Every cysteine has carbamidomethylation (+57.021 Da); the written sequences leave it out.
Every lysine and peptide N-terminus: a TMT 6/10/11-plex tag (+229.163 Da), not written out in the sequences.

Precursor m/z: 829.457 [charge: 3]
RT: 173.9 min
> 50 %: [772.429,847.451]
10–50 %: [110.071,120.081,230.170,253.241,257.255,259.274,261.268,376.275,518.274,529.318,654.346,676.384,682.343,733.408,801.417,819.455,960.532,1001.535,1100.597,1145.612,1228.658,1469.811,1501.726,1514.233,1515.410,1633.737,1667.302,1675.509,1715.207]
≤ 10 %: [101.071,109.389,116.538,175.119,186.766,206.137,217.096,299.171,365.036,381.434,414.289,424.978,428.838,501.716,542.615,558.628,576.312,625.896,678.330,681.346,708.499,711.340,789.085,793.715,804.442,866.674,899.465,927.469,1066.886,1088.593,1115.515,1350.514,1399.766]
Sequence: ALDFGNLQGLQVTQPVSSVQR, probability 0.99
Modified residues: only the fixed ones
Chemical formula: C106[13C]4H181N30[15N]O34
Calculated mass: 2485.3492 Da
Bonds covered: 14 of 20
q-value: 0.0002
Protein: Small ribosomal subunit protein eS17 (MGAL_10B054150, A0A8B6CSI5)
Protein positions: 109-129
Taxon: Mytilus galloprovincialis
Order not fixed by the main ion series: A1-L2, T13-Q14, P15-V16, S17-Q20
Ion assignments: y1 (175.119); y5 (576.312); y7 (772.429); y9 (1001.535); y10 (1100.597); y11 (1228.658); b2 (414.289); b3 (529.318); b4 (676.384); b5 (733.408); b6 (847.451); b7 (960.532); b8 (1088.593); b9 (1145.612); a6 (819.455); internal LQG (299.171); imm. Q (101.071); imm. F (120.081); tag ion (230.170)

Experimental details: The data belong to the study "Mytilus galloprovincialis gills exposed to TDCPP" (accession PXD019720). The sample under study is from Mytilus galloprovincialis. Experimental condition: run type: fraction series; material: gills; mixed conditions: control, solvent control (acetone) and TDCPP 10 µg/L at 7 and 28 days; extract: high pH reversed-phase peptide fraction; fraction: fraction 7. The peptides come from proteins digested with trypsin. The instrument was LTQ Orbitrap Elite.